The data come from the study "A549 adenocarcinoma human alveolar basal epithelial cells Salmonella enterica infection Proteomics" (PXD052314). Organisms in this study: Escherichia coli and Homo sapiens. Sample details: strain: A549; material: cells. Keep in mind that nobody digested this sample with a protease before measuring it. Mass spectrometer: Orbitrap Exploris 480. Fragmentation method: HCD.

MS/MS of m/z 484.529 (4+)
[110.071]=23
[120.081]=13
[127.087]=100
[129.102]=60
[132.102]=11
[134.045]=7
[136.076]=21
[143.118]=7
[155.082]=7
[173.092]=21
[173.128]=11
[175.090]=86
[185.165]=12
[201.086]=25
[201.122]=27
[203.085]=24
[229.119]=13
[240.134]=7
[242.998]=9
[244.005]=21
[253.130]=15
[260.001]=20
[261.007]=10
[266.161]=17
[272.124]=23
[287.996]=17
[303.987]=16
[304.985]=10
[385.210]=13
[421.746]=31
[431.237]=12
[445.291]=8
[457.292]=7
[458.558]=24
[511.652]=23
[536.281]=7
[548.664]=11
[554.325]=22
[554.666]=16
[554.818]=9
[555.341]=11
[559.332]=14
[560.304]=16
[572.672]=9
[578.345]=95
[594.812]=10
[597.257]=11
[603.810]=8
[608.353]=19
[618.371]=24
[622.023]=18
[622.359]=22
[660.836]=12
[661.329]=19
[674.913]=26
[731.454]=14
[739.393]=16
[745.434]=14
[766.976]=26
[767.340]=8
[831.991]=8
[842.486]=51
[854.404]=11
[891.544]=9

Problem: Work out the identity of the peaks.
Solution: y16+++ 578.345, a2+ 175.090, y8+ 842.486, y8++ 421.746, y12++ 674.913, y14++ 766.976, y2-NH3+ 201.086, y11++ 618.371, b2+ 203.085, y14+++ 511.652, internal-AEA 272.124, immonium H 110.071, y17+++ M+1 622.359, y10++ 554.325, y17+++ 622.023, internal-KH 266.161, y15+++ 554.666, y13++ 731.454, y7+ 745.434, y5+ 559.332, internal-AEAL 385.210, y4+ 431.237

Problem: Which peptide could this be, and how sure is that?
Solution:
  AMAEALIKHKPSVKGRAQ [0.99]